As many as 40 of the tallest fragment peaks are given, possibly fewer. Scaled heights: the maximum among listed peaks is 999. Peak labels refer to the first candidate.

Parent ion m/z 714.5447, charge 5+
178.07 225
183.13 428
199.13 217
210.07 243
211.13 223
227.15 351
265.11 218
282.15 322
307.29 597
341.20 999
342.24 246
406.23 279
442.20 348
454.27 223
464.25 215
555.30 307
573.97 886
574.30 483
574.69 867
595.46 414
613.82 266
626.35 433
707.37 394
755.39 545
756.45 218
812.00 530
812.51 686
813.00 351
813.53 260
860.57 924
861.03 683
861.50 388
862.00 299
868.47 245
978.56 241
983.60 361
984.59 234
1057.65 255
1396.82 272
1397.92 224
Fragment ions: [(307.29, "y2"), (406.23, "y3"), (454.27, "y7++"), (978.56, "y8"), (860.57, "y15++"), (574.30, "y15+++"), (282.15, "b2"), (442.20, "b3"), (555.30, "b4"), (626.35, "b5"), (755.39, "b6"), (868.47, "b7"), (983.60, "b8"), (613.82, "b10++"), (265.11, "b2-NH3"), (812.00, "b14++ or y14++"), (756.45, "b6 isotope"), (984.59, "b8 isotope")]
Assignment: [+57.0215]-SHC[+57.0215]IAEIDKDAVPENLPPLTADFAEDKEVC[+57.0215]K, toss-up, 55%; or SH[+57.0215]C[+57.0215]IAEIDKDAVPENLPPLTADFAEDKEVC[+57.0215]K, long shot, 20%
Too few site-determining ions to place the modification firmly.
Measured neutral mass: 3567.687 Da

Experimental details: Digestion enzyme: trypsin. Which fragmentation method? HCD. Fragment m/z values are accurate only to about 0.5.